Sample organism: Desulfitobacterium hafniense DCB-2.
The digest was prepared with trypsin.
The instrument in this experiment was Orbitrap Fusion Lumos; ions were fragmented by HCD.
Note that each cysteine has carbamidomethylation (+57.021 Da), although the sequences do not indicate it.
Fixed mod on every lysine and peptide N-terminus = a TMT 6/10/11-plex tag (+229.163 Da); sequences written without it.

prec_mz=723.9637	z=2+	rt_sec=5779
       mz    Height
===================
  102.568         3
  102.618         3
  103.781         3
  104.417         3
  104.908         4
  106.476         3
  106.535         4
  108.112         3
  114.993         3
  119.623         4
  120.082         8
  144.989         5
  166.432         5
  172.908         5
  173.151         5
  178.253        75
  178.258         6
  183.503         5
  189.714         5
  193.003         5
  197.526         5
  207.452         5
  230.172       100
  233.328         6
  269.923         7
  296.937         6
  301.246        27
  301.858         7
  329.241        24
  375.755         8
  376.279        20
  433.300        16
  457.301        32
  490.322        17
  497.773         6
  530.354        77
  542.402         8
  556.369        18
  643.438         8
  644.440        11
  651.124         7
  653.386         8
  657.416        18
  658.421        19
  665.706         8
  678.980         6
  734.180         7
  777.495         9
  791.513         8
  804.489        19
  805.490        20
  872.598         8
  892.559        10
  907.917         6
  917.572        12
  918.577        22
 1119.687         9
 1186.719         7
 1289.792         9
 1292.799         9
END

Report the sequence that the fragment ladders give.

The precursor sits at m/z 723.9637 with charge 2+, so the neutral mass is 1445.913 Da.

y series read C-terminus first; origin at water plus a proton (19.018):
y1 376.279: +357.261 = K(+229.16)
y2 433.300: +57.021 = G
y3 530.354: +97.054 = P
y4 643.438: +113.084 = L/I
The gap from the last y ion to the whole peptide (MH+) is 803.48, which corresponds to a gap, left open

b ions in order from the N-terminus, measured from a proton (1.007):
b1 329.241: +328.234 = V with the terminal +229.16
b2 457.301: +128.060 = Q
b3 556.369: +99.068 = V
b4 657.416: +101.047 = T
b5 804.489: +147.073 = F
b6 917.572: +113.083 = L/I
The whole peptide (MH+ - H2O) lies 511.34 above the last b ion, matching a gap, left open

The match is the peptide VQVTFLPGK. Its calculated mass is 1445.901 Da. The masses do not tell L from I, so that choice is not read from the ladders.

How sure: confident
Peak annotations: y1 +K at 376.279; y2 +G at 433.300; y3 +P at 530.354; y4 +L at 643.438; b1 +V at 329.241; b2 +Q at 457.301; b3 +V at 556.369; b4 +T at 657.416; b5 +F at 804.489; b6 +L at 917.572; a1 at 301.246; immonium F at 120.082; whole tag at 230.172